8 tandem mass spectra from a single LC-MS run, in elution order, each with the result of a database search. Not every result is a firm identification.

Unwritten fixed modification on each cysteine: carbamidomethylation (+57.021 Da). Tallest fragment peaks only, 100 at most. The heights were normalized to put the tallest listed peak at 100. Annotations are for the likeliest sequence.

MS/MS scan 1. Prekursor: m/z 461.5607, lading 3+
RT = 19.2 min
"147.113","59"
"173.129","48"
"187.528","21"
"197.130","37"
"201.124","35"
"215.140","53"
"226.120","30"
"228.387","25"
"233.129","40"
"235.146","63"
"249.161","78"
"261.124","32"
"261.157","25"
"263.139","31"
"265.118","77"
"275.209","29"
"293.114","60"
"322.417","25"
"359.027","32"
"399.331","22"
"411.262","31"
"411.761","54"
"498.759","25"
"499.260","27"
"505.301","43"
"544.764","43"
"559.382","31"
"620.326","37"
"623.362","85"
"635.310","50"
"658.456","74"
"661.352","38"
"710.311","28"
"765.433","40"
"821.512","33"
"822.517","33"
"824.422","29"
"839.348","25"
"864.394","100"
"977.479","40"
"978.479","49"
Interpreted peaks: none made
Candidates, best first: not identified
Neutral mass: 1381.660 Da

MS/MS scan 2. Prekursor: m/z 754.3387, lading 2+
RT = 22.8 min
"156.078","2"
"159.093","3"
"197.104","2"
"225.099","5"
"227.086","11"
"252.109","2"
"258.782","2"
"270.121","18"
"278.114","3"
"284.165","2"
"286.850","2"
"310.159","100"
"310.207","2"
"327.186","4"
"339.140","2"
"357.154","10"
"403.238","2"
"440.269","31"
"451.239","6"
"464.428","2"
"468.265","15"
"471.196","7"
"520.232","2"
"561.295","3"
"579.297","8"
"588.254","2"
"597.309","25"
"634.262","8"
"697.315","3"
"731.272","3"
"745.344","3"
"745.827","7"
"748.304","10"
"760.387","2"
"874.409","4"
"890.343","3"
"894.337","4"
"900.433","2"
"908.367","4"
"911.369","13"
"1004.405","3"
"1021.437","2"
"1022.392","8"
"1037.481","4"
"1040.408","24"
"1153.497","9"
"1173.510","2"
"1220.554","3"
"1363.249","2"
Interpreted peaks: none made
Candidates, best first: none found
Neutral mass: 1506.663 Da

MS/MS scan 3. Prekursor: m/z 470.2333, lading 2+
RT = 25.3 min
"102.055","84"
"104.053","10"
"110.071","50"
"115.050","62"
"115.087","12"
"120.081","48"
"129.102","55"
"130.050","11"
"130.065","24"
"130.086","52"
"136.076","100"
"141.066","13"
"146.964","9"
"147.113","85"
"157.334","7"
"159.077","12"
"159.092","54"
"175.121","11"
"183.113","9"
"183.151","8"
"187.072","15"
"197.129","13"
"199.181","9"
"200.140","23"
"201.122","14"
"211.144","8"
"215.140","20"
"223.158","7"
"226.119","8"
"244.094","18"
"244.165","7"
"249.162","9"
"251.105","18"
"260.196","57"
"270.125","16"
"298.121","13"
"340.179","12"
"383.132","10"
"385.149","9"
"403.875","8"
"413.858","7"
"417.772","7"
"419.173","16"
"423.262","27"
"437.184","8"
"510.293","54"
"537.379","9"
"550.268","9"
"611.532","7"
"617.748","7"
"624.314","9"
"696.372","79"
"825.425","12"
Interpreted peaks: 102.06 (E immonium), 115.05 (b2), 129.10 (y1-18), 130.09 (y1-17), 136.08 (Y immonium), 147.11 (y1), 159.08 (internal GE-28), 159.09 (W immonium), 187.07 (internal GE), 244.09 (b3), 251.11 (internal SY), 260.20 (y2), 340.18 (y5-17^2), 419.17 (internal WSY-18), 423.26 (y3), 437.18 (internal WSY), 510.29 (y4), 550.27 (internal WSYL), 696.37 (y5), 825.43 (y6)
Candidates, best first:
  GGEWSYLK, 95%
Share of listed intensity explained: 66%; Neutral mass: 938.452 Da

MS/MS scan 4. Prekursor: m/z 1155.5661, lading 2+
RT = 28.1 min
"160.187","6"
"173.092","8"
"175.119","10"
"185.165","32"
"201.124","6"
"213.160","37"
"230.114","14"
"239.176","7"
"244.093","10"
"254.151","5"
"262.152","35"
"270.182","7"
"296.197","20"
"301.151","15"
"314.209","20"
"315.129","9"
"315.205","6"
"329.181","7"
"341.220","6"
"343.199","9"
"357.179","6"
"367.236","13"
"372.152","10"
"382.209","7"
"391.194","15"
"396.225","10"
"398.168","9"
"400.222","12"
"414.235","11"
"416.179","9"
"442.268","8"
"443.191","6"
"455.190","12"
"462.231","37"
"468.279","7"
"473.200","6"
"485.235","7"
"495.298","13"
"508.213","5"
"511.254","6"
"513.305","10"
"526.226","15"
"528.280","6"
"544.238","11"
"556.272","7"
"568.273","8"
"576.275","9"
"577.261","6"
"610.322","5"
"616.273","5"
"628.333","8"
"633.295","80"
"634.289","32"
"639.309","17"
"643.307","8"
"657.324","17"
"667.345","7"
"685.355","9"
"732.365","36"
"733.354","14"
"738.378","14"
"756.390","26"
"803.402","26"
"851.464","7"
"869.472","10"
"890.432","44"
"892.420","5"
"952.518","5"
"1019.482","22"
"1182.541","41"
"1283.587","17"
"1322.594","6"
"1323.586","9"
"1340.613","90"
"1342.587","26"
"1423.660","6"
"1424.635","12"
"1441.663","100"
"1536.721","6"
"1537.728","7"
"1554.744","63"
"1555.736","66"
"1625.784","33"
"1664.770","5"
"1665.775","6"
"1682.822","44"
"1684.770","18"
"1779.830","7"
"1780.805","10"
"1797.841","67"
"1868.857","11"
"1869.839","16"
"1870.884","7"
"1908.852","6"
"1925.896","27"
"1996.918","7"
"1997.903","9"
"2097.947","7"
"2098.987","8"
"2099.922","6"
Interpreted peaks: none made
Candidates, best first: no reliable match
Neutral mass: 2309.118 Da

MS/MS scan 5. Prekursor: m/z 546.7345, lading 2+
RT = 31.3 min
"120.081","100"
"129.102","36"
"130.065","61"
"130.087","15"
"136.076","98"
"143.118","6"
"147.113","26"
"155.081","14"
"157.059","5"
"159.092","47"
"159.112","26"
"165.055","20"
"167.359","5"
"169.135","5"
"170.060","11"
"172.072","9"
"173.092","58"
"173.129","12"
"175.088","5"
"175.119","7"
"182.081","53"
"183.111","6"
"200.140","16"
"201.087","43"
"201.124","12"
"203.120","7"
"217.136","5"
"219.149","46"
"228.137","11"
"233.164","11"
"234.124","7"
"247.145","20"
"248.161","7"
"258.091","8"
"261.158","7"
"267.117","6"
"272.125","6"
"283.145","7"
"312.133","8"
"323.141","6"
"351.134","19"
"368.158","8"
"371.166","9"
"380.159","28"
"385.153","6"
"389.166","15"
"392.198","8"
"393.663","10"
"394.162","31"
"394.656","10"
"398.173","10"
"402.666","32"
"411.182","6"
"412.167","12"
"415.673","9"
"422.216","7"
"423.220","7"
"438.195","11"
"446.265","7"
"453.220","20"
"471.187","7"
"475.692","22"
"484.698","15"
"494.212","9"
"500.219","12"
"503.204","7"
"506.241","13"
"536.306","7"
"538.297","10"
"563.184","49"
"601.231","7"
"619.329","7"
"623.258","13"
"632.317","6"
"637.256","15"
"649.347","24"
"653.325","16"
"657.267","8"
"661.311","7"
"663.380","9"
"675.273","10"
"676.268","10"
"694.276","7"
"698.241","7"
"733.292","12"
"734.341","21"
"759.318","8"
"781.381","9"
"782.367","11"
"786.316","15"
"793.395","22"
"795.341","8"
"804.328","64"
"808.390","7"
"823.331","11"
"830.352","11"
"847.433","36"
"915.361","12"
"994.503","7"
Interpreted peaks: none made
Candidates, best first: not identified
Neutral mass: 1091.454 Da

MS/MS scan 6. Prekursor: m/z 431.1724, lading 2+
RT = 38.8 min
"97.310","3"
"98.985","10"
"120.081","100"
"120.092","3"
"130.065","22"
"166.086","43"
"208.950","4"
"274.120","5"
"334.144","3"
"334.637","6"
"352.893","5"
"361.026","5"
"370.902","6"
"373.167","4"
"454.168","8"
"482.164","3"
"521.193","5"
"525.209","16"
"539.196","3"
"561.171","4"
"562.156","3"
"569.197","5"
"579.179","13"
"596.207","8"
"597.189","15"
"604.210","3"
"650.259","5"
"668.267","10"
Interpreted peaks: none made
Candidates, best first: no peptide assigned
Neutral mass: 860.330 Da

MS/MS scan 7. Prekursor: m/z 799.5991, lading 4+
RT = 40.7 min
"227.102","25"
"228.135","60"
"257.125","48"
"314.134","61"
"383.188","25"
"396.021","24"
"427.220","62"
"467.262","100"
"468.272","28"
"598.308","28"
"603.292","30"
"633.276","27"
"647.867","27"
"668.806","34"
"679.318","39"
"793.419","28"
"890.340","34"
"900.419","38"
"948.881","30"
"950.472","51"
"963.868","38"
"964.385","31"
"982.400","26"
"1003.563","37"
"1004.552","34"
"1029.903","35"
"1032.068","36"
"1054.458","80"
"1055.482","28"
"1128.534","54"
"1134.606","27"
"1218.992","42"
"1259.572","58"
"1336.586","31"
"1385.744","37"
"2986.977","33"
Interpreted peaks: none made
Candidates, best first: none found
Neutral mass: 3194.367 Da

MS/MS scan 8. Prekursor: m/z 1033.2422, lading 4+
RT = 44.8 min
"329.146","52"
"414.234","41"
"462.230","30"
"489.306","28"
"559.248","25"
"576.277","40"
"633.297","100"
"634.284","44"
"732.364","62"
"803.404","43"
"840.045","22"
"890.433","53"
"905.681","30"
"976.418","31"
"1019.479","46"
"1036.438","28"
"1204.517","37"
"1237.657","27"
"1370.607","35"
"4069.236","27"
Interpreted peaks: none made
Candidates, best first: unknown
Neutral mass: 4128.940 Da

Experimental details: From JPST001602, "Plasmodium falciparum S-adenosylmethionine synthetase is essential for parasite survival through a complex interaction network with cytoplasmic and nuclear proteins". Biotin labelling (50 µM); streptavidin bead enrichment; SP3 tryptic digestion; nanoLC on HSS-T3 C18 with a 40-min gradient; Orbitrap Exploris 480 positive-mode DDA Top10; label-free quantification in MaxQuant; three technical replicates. Sample details: organism: Plasmodium falciparum; strain: NF54; extract: streptavidin pull-down of biotinylated proteins; method: nanoLC-MS/MS Orbitrap Exploris 480 DDA positive mode. Proteins were digested with trypsin. Fragmentation method: HCD.